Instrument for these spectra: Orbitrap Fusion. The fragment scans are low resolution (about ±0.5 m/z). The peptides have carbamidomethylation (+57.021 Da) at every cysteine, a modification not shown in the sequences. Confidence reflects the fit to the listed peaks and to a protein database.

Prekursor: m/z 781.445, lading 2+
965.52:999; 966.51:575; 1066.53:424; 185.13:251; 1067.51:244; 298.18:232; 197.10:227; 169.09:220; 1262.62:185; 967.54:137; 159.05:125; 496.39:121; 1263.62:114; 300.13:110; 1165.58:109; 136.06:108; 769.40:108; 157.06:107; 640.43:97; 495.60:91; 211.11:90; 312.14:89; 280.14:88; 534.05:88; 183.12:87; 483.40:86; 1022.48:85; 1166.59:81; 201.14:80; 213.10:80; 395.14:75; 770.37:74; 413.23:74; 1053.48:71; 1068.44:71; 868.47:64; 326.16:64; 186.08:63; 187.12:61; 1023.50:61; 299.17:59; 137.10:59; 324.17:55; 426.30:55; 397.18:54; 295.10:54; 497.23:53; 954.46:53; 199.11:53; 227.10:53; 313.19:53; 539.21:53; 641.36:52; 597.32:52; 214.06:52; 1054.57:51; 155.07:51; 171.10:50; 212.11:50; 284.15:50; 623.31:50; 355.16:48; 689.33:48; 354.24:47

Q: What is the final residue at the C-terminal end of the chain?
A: R, that is, arginine.

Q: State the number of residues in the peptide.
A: The peptide has 14 residues.

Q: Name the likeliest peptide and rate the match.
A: LADPVTPVETILQR[Label:13C(6)15N(4)], high, 99%

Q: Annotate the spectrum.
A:
ion	m/z
a2	157.06
y1 or b2	185.13
y2-H2O	295.10
b3	300.13
y2	313.19
b4	397.18
y3	426.30
y8²⁺	483.40
b5	496.39
b5 M+1	497.23
y9²⁺	534.05
y4	539.21
b6	597.32
y5-NH3	623.31
y5	640.43
y5 M+1	641.36
y12²⁺	689.33
y6	769.40
y7	868.47
y8	965.52
y8 M+1	966.51
b10	1023.50
y9	1066.53
y9 M+1	1067.51
y10	1165.58
y10 M+1	1166.59
y11	1262.62
y11 M+1	1263.62